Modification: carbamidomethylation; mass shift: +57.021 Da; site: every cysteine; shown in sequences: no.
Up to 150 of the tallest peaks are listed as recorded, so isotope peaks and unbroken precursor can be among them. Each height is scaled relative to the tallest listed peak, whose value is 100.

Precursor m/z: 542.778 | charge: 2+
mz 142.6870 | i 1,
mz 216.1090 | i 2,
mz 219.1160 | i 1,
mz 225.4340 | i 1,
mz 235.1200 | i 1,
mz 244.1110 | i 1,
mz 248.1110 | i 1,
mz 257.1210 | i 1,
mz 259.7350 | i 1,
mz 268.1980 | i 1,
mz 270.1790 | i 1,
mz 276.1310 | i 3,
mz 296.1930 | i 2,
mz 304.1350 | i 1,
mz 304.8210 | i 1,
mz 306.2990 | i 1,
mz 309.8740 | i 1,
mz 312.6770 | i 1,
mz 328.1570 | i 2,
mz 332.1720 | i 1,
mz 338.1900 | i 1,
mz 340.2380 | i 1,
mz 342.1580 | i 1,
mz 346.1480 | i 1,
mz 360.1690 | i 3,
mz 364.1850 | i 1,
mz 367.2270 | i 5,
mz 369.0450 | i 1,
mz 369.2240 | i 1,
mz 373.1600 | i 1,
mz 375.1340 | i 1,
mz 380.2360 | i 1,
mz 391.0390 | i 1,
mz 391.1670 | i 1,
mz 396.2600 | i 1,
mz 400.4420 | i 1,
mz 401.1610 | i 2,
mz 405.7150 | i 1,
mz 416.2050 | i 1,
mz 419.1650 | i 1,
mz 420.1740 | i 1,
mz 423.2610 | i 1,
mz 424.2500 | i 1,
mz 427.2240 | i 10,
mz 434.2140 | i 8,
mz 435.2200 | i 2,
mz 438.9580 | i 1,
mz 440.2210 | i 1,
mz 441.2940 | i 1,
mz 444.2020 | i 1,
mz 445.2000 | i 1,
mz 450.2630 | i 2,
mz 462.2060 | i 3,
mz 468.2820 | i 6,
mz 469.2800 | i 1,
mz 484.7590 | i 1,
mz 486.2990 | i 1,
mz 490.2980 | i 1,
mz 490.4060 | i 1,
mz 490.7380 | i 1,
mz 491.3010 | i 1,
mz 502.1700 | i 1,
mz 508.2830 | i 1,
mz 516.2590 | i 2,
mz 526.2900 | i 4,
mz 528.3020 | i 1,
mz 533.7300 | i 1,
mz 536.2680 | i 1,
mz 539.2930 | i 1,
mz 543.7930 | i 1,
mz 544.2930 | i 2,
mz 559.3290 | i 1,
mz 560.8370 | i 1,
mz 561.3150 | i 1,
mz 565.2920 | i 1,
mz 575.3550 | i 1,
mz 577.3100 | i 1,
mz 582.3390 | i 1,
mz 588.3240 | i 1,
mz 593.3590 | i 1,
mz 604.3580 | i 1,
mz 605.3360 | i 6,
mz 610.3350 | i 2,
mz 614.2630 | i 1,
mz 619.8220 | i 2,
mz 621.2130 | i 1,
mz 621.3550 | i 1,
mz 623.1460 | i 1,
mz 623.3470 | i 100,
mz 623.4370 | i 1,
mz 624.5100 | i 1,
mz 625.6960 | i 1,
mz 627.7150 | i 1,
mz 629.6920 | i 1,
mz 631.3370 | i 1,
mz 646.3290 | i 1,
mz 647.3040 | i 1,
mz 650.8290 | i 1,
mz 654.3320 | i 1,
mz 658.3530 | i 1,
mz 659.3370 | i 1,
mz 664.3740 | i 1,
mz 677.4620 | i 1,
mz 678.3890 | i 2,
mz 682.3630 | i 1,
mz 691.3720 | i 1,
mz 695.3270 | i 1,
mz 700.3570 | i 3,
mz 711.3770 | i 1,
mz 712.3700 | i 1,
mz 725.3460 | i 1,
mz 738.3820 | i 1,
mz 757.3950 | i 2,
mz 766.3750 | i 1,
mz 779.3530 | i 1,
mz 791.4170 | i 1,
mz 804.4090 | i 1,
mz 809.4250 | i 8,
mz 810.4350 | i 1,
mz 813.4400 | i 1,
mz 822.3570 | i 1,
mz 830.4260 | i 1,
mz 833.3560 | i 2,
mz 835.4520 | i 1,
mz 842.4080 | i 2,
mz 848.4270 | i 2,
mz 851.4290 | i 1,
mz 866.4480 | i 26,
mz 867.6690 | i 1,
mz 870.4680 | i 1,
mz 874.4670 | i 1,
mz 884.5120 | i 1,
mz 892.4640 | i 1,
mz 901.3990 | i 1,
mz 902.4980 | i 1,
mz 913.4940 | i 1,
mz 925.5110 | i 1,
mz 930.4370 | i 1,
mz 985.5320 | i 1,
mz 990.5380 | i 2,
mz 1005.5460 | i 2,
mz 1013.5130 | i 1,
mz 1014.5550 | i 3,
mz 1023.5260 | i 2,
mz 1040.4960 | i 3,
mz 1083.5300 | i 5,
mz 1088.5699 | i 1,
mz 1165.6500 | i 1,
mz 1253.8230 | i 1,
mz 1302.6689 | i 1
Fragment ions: y6 (623.3470), y8 (866.4480), y4 (427.2240), a4 (434.2140), y7 (809.4250), y6-H2O (605.3360), int(PVVA) (367.2270), y5 (526.2900), b4 (462.2060), b3 (276.1310), y3 (328.1570), y8-H2O (848.4270), b7 (757.3950), a4 13C (435.2200), int(PVV) (296.1930), y7-H2O (791.4170), y2 (257.1210), b4-H2O (444.2020), y5-H2O (508.2830), int(GWPV) (440.2210), y9 (1013.5130), y7 13C (810.4350), int(VVA) (270.1790)
Candidate: AFGWPVVATH [99%]
Monoisotopic mass: 1083.5502 Da
Explained intensity: 62%
Bonds covered: 8 of 9
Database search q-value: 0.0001
Measured neutral mass: 1083.541 Da
Order taken from the database: T9-H10

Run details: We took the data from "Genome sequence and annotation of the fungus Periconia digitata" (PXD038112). Species: Periconia digitata. Digestion protease: trypsin. The experiment used timsTOF Pro as its mass spectrometer.